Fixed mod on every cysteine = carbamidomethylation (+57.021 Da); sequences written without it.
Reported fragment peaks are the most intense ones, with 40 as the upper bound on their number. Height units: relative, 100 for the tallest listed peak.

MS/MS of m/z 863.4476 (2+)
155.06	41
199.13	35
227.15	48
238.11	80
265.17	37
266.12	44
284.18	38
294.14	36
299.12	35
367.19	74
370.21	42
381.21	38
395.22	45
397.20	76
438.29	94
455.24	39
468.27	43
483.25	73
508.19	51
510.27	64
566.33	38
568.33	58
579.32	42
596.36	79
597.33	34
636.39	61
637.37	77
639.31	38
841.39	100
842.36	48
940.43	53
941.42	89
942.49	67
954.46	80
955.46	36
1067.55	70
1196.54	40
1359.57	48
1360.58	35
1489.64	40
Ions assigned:
155.06	y1
397.20	y3
510.27	y4
639.31	y5
841.39	y7
954.46	y8
1067.55	y9
1196.54	y10
1359.57	y11
238.11	b2
367.19	b3
265.17	y2-H2O
842.36	y7 M+1
955.46	y8 M+1
1360.58	y11 M+1
Candidate peptides:
#1 TK(+8)EYELLSDELNQK(+8) (0.99)
Modifications: a heavy SILAC label on K2 and a heavy SILAC label on K14
Elemental formula: C62[13C]12H120N14[15N]4O28
Calculated monoisotopic mass: 1724.8803 Da
Precursor error: +0.2 ppm
Explained intensity: 40%
Taxon: Homo sapiens
Observed mass: 1724.881 Da

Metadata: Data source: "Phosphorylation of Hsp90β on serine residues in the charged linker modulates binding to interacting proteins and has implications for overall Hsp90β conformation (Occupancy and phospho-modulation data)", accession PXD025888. The sample was obtained from Homo sapiens. The measurements were made on Orbitrap Fusion. MS2 resolution: low (0.5 m/z tolerance).